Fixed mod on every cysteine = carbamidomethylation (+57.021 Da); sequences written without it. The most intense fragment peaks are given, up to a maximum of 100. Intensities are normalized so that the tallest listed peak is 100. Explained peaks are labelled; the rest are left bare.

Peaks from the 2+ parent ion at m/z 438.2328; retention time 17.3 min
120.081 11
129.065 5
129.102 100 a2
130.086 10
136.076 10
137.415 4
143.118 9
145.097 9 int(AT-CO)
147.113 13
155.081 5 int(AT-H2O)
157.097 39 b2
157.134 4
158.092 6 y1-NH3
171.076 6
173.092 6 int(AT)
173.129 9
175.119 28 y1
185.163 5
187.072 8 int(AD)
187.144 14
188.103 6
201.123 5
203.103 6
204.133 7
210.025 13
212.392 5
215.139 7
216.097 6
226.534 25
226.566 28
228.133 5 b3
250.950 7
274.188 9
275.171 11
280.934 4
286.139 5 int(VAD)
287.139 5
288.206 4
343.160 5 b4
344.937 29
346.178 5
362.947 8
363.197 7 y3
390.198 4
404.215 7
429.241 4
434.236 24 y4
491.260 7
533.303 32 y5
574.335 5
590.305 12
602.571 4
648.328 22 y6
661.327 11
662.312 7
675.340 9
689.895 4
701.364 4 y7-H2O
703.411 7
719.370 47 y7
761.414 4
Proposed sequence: GVADVATSR (99%)
Modifications: none | Chemical formula: C35H62N12O14 | Calculated mass: 874.4508 Da | Intensity explained: 48% | Bonds covered: 6 of 8 | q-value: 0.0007 | Measured neutral mass: 874.451 Da | Order not shown by the fragments: G1-V2, T7-S8

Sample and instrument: The sample: material: tomb wall material. Peptides were generated by digestion with trypsin. Spectra were recorded on Orbitrap Exploris 480 using HCD fragmentation.